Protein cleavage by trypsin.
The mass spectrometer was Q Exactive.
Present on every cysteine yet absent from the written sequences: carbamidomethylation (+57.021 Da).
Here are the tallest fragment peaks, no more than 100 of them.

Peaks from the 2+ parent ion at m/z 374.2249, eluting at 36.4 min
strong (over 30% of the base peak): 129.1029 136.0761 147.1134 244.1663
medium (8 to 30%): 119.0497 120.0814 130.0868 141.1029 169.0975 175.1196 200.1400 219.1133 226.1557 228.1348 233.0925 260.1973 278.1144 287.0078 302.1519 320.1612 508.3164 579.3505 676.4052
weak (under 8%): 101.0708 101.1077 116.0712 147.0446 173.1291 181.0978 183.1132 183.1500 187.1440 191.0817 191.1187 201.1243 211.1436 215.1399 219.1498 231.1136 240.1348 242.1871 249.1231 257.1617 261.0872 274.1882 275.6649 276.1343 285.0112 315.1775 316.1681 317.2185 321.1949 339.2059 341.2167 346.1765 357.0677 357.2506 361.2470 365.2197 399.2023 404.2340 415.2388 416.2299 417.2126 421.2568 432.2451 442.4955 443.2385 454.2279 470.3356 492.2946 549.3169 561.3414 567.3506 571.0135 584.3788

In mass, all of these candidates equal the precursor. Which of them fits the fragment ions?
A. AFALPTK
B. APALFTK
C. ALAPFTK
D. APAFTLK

Result: D, APAFTLK.

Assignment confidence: 99%
Interpreted peaks:
y1 +K: 147.1134
y2 +L: 260.1973
y3 +T: 361.2470
y4 +F: 508.3164
y5 +A: 579.3505
y6 +P: 676.4052
b2 +AP: 169.0975
b3 +A: 240.1348
y1-H2O: 129.1029
y1-NH3: 130.0868
y2-H2O: 242.1871
y5-H2O: 561.3414
a2: 141.1029
precursor-H2O++: 365.2197
int. AFT-H2O: 302.1519
int. PAF: 316.1681
int. AFT: 320.1612
int. PAFT: 417.2126
imm(K): 101.1077
imm(F): 120.0814